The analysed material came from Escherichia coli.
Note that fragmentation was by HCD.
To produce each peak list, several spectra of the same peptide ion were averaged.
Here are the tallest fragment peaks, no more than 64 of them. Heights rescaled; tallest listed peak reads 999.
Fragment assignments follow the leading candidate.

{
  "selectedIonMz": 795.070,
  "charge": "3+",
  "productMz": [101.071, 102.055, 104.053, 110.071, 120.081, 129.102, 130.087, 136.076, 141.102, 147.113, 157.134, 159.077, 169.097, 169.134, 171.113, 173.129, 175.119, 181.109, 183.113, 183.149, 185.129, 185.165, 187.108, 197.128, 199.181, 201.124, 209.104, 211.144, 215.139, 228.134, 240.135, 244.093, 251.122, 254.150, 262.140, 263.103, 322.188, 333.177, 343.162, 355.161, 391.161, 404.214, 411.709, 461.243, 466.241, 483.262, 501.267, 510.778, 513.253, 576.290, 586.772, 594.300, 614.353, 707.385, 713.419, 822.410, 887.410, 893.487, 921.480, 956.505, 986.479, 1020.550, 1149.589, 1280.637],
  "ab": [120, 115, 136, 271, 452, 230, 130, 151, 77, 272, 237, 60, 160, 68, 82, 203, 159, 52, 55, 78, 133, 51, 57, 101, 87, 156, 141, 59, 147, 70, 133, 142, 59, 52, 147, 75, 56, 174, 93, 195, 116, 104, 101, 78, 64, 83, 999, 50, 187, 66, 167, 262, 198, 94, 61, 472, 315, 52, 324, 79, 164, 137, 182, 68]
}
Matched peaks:
147.113 → y1
262.140 → y2
333.177 → y3
404.214 → y4
501.267 → y5
614.353 → y6
713.419 → y7
956.505 → y9
209.104 → b2
322.188 → b3
466.241 → b5
594.300 → b6
707.385 → b7
822.410 → b8
411.709 → b8++
921.480 → b9
461.243 → b9++
1020.550 → b10
510.778 → b10++
1149.589 → b11
1280.637 → b12
129.102 → y1-H2O
130.087 → y1-NH3
483.262 → y5-H2O
576.290 → b6-H2O
181.109 → a2
893.487 → a9
141.102 → int PA-CO
157.134 → int AL-CO
169.097 → int PA
171.113 → int LG
183.149 → int IP-CO
185.129 → int AL
211.144 → int IP
228.134 → int QV
240.135 → int PAA
244.093 → int DQ
263.103 → int FD
343.162 → int DQV
355.161 → int PAAD
391.161 → int FDQ
101.071 → immonium Q
102.055 → immonium E
104.053 → immonium M
110.071 → immonium H
120.081 → immonium F
Best match: HALGSQIDVVEMFDQVIPAADK
Reliability: 0.99
Theoretical neutral mass: 2382.1889 Da
Protein match: Dihydrolipoyl dehydrogenase (lpdA, P0A9P0)
Stretches of unproven order: H1-A2, G4-S5, D14-Q15